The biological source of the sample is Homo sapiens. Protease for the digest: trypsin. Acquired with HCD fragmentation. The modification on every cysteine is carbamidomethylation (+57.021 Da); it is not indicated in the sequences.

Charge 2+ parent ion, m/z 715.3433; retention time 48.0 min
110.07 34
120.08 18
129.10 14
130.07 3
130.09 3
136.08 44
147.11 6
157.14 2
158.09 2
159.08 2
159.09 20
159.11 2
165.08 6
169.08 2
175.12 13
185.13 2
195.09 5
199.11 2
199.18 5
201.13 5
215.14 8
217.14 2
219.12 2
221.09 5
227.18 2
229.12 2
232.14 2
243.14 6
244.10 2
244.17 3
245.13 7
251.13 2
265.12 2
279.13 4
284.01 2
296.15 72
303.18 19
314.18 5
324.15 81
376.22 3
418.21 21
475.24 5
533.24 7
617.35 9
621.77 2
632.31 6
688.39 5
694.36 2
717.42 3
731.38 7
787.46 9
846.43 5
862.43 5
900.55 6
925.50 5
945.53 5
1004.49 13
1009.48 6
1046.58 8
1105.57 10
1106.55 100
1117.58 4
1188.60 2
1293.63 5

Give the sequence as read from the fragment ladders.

The precursor, m/z 715.3433 with charge state 2+, has neutral mass 1428.672 Da.

y ions read from the C-terminal end; the starting point is water plus a proton (19.018):
y1 175.12: +156.10 = R
y2 232.14: +57.02 = G
y3 303.18: +71.04 = A
y4 418.21: +115.03 = D
y5 533.24: +115.03 = possibly D
y6 632.31: +99.07 = V
y7 731.38: +99.07 = V
y8 862.43: +131.05 = M
y9 1009.48: +147.05 = F
y10 1106.55: +97.07 = P
Final y -> MH+: 323.13 = a gap that may be H + W (this step gives no order)

From these steps alone: [323.13 Da]PFMVV[115.03 Da]DAGR.

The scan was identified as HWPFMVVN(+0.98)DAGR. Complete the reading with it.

Gap 323.13 -> HW (323.138)
Gap 115.03 -> N(+0.98) (115.027)
Its calculated mass is 1428.661 Da, and the precursor gives 1428.672.

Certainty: 0.99
Labelled peaks:
y1 175.12
y2 232.14
y3 303.18
y4 418.21
y5 533.24
y6 632.31
y7 731.38
y8 862.43
y9 1009.48
y10 1106.55
b2 324.15
y1-NH3 158.09
a2 296.15
int(PF-CO) 217.14
int(DAG) 244.10
int(PF) 245.13
int(VVN(+0.98)) 314.18
int(PFMV) 475.24
immonium H 110.07
immonium F 120.08
immonium W 159.09